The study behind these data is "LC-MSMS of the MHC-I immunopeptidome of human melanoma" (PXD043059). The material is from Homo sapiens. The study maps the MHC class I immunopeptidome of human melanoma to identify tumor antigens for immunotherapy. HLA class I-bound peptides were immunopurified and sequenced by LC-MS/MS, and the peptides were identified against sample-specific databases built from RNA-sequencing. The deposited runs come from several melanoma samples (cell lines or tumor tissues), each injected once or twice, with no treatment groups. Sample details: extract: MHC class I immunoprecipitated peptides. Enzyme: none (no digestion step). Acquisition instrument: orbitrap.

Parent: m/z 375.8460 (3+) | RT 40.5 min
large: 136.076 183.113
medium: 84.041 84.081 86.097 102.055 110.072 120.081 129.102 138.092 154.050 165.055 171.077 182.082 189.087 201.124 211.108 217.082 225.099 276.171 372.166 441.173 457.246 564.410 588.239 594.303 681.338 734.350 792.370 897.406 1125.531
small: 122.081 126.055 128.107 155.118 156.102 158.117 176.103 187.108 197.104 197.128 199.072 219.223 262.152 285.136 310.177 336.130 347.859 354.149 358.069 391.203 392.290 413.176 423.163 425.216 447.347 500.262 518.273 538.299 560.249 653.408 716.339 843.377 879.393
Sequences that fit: {"EVSESHFKY": 0.99}
Elemental formula: C51H72N12O17
Monoisotopic mass: 1124.5138 Da
Precursor error: +2.1 ppm
Matched intensity: 39%
Bonds covered: 6 of 8
From protein: Pannexin-1 (PANX1, Q96RD7)
Organism: Homo sapiens
Measured neutral mass: 1124.516 Da
Annotation: 136.076 is imm Y, 681.338 is y5, 1125.531 is p, 182.082 is y1, 897.406 is y7, 102.055 is a1, 372.166 is int. SHF, 201.124 is a2, 84.081 is imm K-17, 110.072 is imm H, 457.246 is y3, 792.370 is y6-18, 120.081 is imm F, 211.108 is b2-18, 441.173 is int. SESH, 594.303 is y4, 500.262 is int. SHFK, 310.177 is y2